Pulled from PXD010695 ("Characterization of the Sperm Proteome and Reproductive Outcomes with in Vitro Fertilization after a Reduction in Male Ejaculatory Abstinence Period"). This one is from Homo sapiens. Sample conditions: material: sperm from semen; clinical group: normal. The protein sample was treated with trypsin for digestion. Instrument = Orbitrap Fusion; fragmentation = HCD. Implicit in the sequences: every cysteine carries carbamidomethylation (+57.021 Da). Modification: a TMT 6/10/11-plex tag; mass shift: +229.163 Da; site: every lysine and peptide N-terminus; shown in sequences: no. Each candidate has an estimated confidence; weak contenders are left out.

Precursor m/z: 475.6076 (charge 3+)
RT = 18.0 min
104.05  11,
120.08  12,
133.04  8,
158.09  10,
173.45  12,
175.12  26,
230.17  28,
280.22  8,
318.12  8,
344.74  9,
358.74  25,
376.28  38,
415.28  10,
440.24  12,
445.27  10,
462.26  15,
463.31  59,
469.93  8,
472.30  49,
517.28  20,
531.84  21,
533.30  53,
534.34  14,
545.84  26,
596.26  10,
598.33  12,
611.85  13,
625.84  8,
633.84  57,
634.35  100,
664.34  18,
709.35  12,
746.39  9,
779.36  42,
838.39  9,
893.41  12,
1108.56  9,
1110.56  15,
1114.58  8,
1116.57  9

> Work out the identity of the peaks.
* 175.12 = y1
* 596.26 = y4
* 709.35 = y5
* 838.39 = y6
* 358.74 = b2++
* 415.28 = b3++
* 472.30 = b4++
* 545.84 = b5++
* 158.09 = y1-NH3
* 318.12 = y2-NH3
* 469.93 = precursor-NH3+++
* 120.08 = immonium F
* 133.04 = immonium C(cam)
* 230.17 = intact tag

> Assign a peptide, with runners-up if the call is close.
KEINFCR [99%]
Probable co-eluting peptide: MTAMDNASK (3+), giving y1 376.28, b2 462.26, y2 463.31, b3 533.30, y3 534.34, b4 664.34, b5 779.36, b6 893.41